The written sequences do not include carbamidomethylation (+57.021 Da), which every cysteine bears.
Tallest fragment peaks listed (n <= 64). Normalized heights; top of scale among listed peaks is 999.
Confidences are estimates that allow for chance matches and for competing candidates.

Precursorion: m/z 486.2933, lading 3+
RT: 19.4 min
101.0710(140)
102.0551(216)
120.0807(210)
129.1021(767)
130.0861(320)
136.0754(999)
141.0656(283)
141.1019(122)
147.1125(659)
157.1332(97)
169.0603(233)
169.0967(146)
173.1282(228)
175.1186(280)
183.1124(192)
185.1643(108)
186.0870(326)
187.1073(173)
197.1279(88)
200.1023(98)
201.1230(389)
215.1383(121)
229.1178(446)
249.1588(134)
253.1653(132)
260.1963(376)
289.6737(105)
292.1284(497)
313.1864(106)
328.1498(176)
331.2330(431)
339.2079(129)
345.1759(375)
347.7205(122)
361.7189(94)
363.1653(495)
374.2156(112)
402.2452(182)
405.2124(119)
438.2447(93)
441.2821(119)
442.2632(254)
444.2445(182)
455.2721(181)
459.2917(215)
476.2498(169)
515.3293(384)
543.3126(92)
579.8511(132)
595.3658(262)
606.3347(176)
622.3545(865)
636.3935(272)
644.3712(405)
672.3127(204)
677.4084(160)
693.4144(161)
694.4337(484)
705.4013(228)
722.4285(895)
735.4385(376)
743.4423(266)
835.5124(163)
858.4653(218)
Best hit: ANLRPAVIYQALK (confident)
Modifications: none; Chemical formula: C67H113N19O17; Error: +1.3 ppm; Intensity explained: 62%; Cleavages seen: 10 of 12; Protein: 3-isopropylmalate dehydrogenase (leuB, A3DHI2); Location: 104-116; Species: Acetivibrio thermocellus; Peptide ends: one end was not made by the enzyme
Marked peaks:
101.0710(140) "Imm-Q"
102.0551(216) "?"
120.0807(210) "?"
129.1021(767) "y1-H2O"
130.0861(320) "y1-NH3"
136.0754(999) "Imm-Y"
141.0656(283) "?"
141.1019(122) "int. PA-CO"
147.1125(659) "y1"
157.1332(97) "?"
169.0603(233) "b2-NH3"
169.0967(146) "int. PA"
173.1282(228) "?"
175.1186(280) "?"
183.1124(192) "?"
185.1643(108) "?"
186.0870(326) "b2"
187.1073(173) "?"
197.1279(88) "?"
200.1023(98) "int. QA"
201.1230(389) "?"
215.1383(121) "?"
229.1178(446) "?"
249.1588(134) "?"
253.1653(132) "?"
260.1963(376) "y2"
289.6737(105) "?"
292.1284(497) "int. YQ"
313.1864(106) "int. QAL"
328.1498(176) "?"
331.2330(431) "y3"
339.2079(129) "?"
345.1759(375) "?"
347.7205(122) "?"
361.7189(94) "b7 2+"
363.1653(495) "int. YQA"
374.2156(112) "?"
402.2452(182) "?"
405.2124(119) "int. IYQ"
438.2447(93) "b4-NH3"
441.2821(119) "y4-H2O"
442.2632(254) "y4-NH3"
444.2445(182) "?"
455.2721(181) "b4"
459.2917(215) "y4"
476.2498(169) "int. IYQA"
515.3293(384) "?"
543.3126(92) "?"
579.8511(132) "y10 2+"
595.3658(262) "?"
606.3347(176) "b6-NH3"
622.3545(865) "y5"
636.3935(272) "y11 2+"
644.3712(405) "?"
672.3127(204) "?"
677.4084(160) "?"
693.4144(161) "y12 2+"
694.4337(484) "a7"
705.4013(228) "b7-NH3"
722.4285(895) "b7"
735.4385(376) "y6"
743.4423(266) "?"
835.5124(163) "b8"
858.4653(218) "?"

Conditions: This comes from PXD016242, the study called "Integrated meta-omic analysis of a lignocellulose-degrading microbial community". Proteolytic enzyme: trypsin. Spectra from Q Exactive, fragmentation method HCD.